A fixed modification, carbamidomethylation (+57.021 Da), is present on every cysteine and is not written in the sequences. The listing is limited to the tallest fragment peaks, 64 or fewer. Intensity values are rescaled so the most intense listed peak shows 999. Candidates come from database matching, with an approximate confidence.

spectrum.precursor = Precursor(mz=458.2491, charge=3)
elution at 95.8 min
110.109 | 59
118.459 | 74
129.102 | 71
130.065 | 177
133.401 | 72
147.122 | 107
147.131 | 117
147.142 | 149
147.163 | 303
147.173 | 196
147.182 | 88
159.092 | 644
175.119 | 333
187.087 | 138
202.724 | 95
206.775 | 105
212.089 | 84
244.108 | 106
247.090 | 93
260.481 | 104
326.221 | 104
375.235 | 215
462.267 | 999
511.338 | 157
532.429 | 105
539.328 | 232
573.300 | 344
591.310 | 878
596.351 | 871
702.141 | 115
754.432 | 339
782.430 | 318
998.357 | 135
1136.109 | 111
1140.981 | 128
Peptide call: [Acetyl]-LRGGLGWESSLR (confidence 75%)
Observed mass: 1371.725 Da
Fragment matches:
immonium W 159.09
y1 175.12
int(GW) 244.11
y3 375.24
y4 462.27
a5 511.34
b5 539.33
y5-H2O 573.30
y5 591.31
b6 596.35
a7 754.43
b7 782.43

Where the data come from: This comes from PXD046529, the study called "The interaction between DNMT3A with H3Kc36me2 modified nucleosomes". Organism: Homo sapiens. Conditions of this sample: material: recombinant DNMT3A1 (1-427) in complex with H3Kc36me2 nucleosomes; treatment: EDC/sulfo-NHS cross-linking; extract: gel bands above DNMT3A1 1-427, tryptic digest. Proteolysis: trypsin. Instrument for these spectra: Orbitrap Fusion Lumos.